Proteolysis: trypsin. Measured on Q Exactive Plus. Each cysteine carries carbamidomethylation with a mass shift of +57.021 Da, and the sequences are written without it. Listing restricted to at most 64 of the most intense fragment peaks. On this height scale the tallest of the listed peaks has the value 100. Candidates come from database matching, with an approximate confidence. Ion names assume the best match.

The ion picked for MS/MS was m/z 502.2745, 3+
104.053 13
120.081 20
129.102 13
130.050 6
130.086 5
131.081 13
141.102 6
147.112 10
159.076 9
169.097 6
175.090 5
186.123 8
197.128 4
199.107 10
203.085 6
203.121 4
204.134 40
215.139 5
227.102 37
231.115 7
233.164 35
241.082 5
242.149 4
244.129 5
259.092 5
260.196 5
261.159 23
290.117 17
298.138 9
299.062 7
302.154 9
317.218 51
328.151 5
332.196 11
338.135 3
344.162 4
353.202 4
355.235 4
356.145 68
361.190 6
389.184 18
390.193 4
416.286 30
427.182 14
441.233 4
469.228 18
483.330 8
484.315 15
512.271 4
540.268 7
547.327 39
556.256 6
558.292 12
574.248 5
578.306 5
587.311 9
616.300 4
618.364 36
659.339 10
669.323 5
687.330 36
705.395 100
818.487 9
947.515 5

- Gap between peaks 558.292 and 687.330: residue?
  Delta = 129.038; match: glutamate (E) (residue mass 129.043).

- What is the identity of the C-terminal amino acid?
  Lysine [K].

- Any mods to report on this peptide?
  The answer is no.

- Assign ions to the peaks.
  147.112 is y1 | 204.134 is y2 | 317.218 is y3 | 416.286 is y4 | 547.327 is y5 | 618.364 is y6 | 705.395 is y7 | 353.202 is y7²⁺ | 818.487 is y8 | 947.515 is y9 | 587.311 is y11²⁺ | 261.159 is b2 | 332.196 is b3 | 558.292 is b5 | 687.330 is b6 | 129.102 is y1-H2O | 130.086 is y1-NH3 | 186.123 is y2-H2O | 578.306 is y11-H2O²⁺ | 669.323 is b6-H2O | 233.164 is a2 | 659.339 is a6 | 131.081 is internal-SA-CO | 141.102 is internal-AP-CO | 159.076 is internal-SA | 169.097 is internal-AP | 175.090 is internal-AM-CO | 199.107 is internal-PE-CO | 203.085 is internal-AM | 203.121 is internal-MV-CO | 227.102 is internal-PE | 231.115 is internal-MV | 241.082 is internal-EE-H2O | 259.092 is internal-EE | 290.117 is internal-SAM | 298.138 is internal-APE | 302.154 is internal-AMV | 338.135 is internal-PEE-H2O | 356.145 is internal-PEE | 389.184 is internal-SAMV | 427.182 is internal-APEE | 469.228 is internal-PEEI | 104.053 is immonium M | 120.081 is immonium F

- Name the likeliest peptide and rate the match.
  LFAPEEISAMVLGK [99%]